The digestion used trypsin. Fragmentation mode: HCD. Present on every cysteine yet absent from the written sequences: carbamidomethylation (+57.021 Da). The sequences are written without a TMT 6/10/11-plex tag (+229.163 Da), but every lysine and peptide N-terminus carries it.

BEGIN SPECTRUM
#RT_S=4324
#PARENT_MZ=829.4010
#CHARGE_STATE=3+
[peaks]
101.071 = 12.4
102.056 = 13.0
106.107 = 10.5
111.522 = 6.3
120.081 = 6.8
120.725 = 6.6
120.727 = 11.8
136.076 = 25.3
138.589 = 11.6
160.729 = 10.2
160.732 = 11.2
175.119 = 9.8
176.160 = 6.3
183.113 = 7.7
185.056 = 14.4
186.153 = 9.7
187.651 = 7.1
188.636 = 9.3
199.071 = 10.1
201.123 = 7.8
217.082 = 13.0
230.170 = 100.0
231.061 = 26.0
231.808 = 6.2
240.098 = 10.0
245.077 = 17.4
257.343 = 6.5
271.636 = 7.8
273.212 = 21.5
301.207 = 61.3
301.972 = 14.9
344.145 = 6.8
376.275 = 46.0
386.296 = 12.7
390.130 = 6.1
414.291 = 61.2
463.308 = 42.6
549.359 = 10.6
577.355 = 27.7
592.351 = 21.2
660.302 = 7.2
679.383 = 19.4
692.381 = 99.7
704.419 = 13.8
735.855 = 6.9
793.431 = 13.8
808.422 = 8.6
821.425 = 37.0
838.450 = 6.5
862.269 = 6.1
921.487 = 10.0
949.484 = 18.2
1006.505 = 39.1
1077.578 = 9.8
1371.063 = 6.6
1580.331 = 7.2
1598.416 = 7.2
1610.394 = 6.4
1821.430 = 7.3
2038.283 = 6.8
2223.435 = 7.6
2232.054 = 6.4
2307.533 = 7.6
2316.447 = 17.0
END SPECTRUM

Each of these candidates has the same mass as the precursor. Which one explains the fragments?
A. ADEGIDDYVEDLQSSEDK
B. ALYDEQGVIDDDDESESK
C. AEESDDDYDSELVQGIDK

Option B, ALYDEQGVIDDDDESESK.

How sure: almost certain
Fragment ions:
cleaved tag	230.170
b4	692.381
b1	301.207
b2	414.291
y1	376.275
y2	463.308
b7	1006.505
b5	821.425
b3	577.355
int(DD)	231.061
immonium Y	136.076
a1	273.212
y3	592.351
y4	679.383
b6	949.484
int(DE)	245.077
a5	793.431
int(ES)	217.082
immonium E	102.056
a2	386.296
immonium Q	101.071
a3	549.359
int(ES-18)	199.071
a6	921.487
y5	808.422
int(IDD)	344.145